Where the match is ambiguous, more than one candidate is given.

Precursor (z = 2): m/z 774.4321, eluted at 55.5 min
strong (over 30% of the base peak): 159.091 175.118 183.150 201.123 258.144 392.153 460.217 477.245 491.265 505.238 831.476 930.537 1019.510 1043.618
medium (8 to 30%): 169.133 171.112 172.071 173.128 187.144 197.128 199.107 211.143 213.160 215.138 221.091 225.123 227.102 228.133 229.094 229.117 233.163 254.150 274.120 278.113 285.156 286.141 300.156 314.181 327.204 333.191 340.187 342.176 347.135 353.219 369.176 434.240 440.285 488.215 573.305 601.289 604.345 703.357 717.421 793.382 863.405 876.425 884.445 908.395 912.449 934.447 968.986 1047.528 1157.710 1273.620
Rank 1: YGGNIIVNLIGTWK, 99%
Monoisotopic mass: 1546.8508 Da
Error: -0.7 ppm
Intensity explained: 41%
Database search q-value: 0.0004
Order taken from the database: Y1-G2, W13-K14
Peak annotations:
y2 333.191
y3 434.240
y4 491.265
y5 604.345
y6 717.421
y7 831.476
y8 930.537
y9 1043.618
b2 221.091
b3 278.113
b4 392.153
b5 505.238
b5-NH3 488.215
b6-NH3 601.289
a5 477.245
int GGN 229.094
int GNI 285.156
int IVN 327.204
int GGNI 342.176
int NIIV 440.285
Imm-W 159.091

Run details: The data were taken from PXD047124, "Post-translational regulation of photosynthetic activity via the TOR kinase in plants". Sample from Nicotiana benthamiana. The study asks how TOR kinase regulates the chloroplast ppGpp synthase RSH3. Proteomic runs in Nicotiana benthamiana leaves test proximity labelling of proteins by TurboID-LST8 against a TurboID-YFP control (with or without co-expressed RSH3-GFP, 30 min or 2 h biotin). They also map phosphosites on immunoprecipitated RSH3 N-terminal region-GFP after TOR inhibition with AZD-8055 or a mock control. Cleaved with trypsin. Spectra were acquired by HCD fragmentation; the instrument was Q Exactive.